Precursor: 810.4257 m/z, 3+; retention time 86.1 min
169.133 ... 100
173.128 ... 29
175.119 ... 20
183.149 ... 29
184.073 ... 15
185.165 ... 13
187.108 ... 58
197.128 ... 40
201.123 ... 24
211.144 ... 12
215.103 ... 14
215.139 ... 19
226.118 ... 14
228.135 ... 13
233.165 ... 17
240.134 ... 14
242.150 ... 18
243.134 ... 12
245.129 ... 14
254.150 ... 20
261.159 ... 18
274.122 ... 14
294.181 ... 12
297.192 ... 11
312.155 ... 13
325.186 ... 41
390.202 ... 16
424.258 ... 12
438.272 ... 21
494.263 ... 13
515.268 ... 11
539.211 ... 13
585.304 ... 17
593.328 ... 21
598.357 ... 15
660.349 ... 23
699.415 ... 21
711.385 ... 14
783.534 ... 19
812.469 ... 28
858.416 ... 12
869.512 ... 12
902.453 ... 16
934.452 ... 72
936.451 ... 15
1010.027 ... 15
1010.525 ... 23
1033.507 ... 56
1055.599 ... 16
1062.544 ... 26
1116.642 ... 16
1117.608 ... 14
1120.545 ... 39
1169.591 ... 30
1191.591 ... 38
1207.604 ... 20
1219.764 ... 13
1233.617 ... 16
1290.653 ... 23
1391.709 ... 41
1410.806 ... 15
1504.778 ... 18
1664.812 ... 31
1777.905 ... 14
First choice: DVPVGAIIC[+57.0215]ITVEKPEDVEAFK, probability 99%
Modified residues: carbamidomethylation on C9
Molecular formula: C109H177N25O35S
Calculated mass: 2428.2560 Da
Intensity explained: 38%
Bonds covered: 14 of 21
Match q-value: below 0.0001
Observed mass: 2428.255 Da
Order not fixed by the main ion series: D1-V2, G5-I7, P15-D17, E19-A20, F21-K22
Peak assignments:
187.108 → a2
215.103 → b2
228.135 → internal-VGA
242.150 → internal-GAI
254.150 → internal-PVG
294.181 → y2
312.155 → b3
325.186 → internal-PVGA
438.272 → internal-PVGAI
494.263 → y4
593.328 → y5
934.452 → y8
1010.027 → y18 2+
1010.525 → y18 2+ M+1
1062.544 → y9
1191.591 → y10
1290.653 → y11
1391.709 → y12
1504.778 → y13
1664.812 → y14
1777.905 → y15

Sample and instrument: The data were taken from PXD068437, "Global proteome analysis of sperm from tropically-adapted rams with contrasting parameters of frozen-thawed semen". The sample derives from Ovis aries. Sample conditions: strain: hair sheep. The protein sample was treated with trypsin for digestion. Spectrometer: Q Exactive Plus.